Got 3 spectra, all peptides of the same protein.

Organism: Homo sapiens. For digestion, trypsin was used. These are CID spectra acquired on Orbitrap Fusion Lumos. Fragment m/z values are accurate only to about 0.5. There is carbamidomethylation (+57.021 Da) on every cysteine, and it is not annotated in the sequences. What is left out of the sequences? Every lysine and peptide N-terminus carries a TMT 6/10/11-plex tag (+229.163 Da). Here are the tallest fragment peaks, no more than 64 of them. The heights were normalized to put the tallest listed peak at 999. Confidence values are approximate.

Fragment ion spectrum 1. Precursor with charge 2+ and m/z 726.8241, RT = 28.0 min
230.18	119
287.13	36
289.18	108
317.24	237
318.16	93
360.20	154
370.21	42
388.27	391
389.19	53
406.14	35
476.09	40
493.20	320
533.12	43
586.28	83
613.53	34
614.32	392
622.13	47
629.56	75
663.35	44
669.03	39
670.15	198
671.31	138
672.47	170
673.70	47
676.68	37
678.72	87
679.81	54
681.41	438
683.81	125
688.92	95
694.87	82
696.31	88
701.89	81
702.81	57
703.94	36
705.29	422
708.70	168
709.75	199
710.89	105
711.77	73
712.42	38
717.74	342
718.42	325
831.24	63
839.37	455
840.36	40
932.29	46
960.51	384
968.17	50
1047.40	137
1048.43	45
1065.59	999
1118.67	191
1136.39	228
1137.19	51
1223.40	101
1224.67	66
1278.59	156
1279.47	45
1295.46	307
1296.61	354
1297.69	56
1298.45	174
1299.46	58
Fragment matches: 406.14 y3 +ACR, 493.20 y4 +S, 622.13 y5 +E, 839.37 y7 +GC, 1065.59 y9 +PE, 1136.39 y10 +A, 317.24 b1 +S, 388.27 b2 +A, 614.32 b4 +PE, 831.24 b6 +GC, 960.51 b7 +E, 1047.40 b8 +S, 1118.67 b9 +A, 1278.59 b10 +C, 370.21 b2-H2O, 289.18 a1, 360.20 a2, 586.28 a4, 717.74 prec-H2O^2, 840.36 y7+i, 1137.19 y10+i, 1279.47 b10+i
Suggested sequence: SAPEGCESACR (confidence 0.99)

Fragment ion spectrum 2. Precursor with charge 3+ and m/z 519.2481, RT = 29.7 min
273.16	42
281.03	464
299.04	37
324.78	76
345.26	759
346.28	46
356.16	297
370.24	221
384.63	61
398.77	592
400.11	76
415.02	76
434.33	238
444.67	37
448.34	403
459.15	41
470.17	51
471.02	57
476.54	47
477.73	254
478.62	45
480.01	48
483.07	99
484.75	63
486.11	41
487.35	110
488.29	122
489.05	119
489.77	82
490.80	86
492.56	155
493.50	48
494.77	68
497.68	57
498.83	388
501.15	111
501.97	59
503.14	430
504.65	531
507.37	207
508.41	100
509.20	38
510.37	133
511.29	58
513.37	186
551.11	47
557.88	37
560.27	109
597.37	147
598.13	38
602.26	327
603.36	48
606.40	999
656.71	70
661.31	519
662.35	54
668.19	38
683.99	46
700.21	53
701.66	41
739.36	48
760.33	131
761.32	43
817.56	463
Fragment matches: 560.27 y4, 661.31 y5 +T, 760.33 y6 +V, 477.73 y8^2 +HG, 557.88 y9^2 +C, 606.40 y10^2 +P, 345.26 b1 +D, 602.26 b3 +PC, 739.36 b4 +H, 370.24 b4^2, 398.77 b5^2 +G, 448.34 b6^2 +V, 498.83 b7^2 +T, 597.37 y10-H2O^2, 489.77 b7-H2O^2, 513.37 prec-H2O^3, 603.36 b3+i, 662.35 y5+i, 761.32 y6+i
Suggested sequence: DPCHGVTCRPQ (confidence 0.99)

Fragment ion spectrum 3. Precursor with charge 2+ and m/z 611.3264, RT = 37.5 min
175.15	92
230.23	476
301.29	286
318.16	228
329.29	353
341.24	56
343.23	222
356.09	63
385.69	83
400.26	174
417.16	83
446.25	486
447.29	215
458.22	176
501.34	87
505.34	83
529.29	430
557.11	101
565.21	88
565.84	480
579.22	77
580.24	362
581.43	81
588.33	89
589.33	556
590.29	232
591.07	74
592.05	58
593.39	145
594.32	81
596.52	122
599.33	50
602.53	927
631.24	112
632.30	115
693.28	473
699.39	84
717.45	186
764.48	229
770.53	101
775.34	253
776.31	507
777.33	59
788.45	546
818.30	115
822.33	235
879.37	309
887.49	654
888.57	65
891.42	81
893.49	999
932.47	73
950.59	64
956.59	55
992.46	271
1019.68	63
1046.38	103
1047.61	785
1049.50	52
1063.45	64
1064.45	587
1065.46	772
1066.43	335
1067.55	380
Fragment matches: 175.15 y1 +R, 505.34 y4 +AVC, 693.28 y6 +ST, 822.33 y7 +E, 893.49 y8 +A, 329.29 b1 +V, 400.26 b2 +A, 529.29 b3 +E, 717.45 b5 +ST, 788.45 b6 +A, 887.49 b7 +V, 1047.61 b8 +C, 318.16 y2-NH3, 417.16 y3-NH3, 599.33 b4-NH3, 699.39 b5-H2O, 301.29 a1, 501.34 a3, 1019.68 a8, 588.33 y5-H2O or a4, 602.53 prec-H2O^2, 888.57 b7+i
Suggested sequence: VAESTAVCR (confidence 0.99)

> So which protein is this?
IgGFc-binding protein (FCGBP, Q9Y6R7).